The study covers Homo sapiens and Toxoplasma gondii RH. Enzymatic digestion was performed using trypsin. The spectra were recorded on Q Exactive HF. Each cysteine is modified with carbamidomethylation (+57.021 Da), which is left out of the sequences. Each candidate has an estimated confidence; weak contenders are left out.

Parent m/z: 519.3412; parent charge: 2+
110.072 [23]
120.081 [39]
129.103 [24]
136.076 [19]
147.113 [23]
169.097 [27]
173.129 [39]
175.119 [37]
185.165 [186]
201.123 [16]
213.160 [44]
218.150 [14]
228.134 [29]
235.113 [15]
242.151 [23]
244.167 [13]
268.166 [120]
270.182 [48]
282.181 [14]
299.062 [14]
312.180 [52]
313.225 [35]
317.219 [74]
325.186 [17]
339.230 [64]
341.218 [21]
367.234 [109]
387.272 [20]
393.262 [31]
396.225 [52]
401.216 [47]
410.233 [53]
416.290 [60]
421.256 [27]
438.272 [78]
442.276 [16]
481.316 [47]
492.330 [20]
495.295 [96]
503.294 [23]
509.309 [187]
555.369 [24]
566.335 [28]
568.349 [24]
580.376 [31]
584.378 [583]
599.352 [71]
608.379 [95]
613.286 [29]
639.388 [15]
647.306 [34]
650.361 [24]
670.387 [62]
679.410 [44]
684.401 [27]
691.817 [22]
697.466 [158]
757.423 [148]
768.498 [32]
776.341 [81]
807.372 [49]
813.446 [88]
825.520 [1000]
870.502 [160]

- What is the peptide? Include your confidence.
  LVGALPAVVAK
Estimated confidence: confident

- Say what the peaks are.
  825.520 y9
584.378 y6
185.165 a2
697.466 y7
268.166 PAV internal
367.234 PAVV internal
438.272 PAVVA internal
317.219 y3
416.290 y4
270.182 b3
213.160 b2
313.225 a4
768.498 y8
228.134 VGA internal
169.097 PA internal
129.103 y1-18
147.113 y1
242.151 GAL internal
341.218 b4
201.123 y2-17
282.181 ALP internal
218.150 y2
244.167 y5^2